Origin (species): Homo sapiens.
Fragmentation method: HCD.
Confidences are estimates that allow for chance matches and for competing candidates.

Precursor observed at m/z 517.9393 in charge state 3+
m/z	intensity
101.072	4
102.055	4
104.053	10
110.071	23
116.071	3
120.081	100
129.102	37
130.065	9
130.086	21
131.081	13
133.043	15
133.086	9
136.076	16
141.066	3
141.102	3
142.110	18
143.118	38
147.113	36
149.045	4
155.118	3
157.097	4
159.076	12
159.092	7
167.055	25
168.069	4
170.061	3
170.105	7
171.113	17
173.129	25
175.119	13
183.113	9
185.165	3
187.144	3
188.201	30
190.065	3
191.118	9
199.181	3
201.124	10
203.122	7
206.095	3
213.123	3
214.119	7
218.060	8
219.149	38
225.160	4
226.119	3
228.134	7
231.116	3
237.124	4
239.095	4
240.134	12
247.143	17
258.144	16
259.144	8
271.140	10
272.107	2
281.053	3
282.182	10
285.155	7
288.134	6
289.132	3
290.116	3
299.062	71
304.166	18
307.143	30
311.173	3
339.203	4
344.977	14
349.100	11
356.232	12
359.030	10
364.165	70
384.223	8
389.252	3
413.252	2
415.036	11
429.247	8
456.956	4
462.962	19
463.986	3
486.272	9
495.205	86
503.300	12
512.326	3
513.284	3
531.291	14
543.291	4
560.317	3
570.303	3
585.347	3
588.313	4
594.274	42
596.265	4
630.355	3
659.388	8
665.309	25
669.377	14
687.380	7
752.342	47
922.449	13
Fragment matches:
immonium M: 104.053
immonium F: 120.081
y1-H2O: 129.102
y1-NH3: 130.086
SA-CO internal: 131.081
immonium C(cam): 133.043
SA-H2O internal: 141.066
GL-CO internal: 143.118
y1: 147.113
GV internal: 157.097
SA internal: 159.076
GL internal: 171.113
LS-CO internal: 173.129
LS-H2O internal: 183.113
GC(+57.02)-CO internal: 190.065
LS internal: 201.124
VM-CO internal: 203.122
GGV internal: 214.119
GC(+57.02) internal: 218.060
a2: 219.149
GLG internal: 228.134
VM internal: 231.116
GLS-H2O internal: 240.134
b2: 247.143
GLS internal: 258.144
GGVG internal: 271.140
GLGG internal: 285.155
y2-H2O: 289.132
y2-NH3: 290.116
b3: 304.166
y2: 307.143
MGC(+57.02) internal: 349.100
y3: 364.165
y4: 495.205
a6: 503.300
b6-H2O: 513.284
b6: 531.291
y5: 594.274
b7: 630.355
a8: 659.388
y6: 665.309
b8-H2O: 669.377
b8: 687.380
y7: 752.342
y9: 922.449
Candidate: VFGLGGVGLSAVMGC(+57.02)K
Est. probability: 0.99
Modified residues: carbamidomethylation on C15 | Formula: C68H114N18O19S2 | Theoretical neutral mass: 1550.7949 Da | Mass error: +0.7 ppm | Backbone bonds with an ion: 12 of 15 | Observed mass: 1550.796 Da | Order taken from the database: V1-F2, L4-G6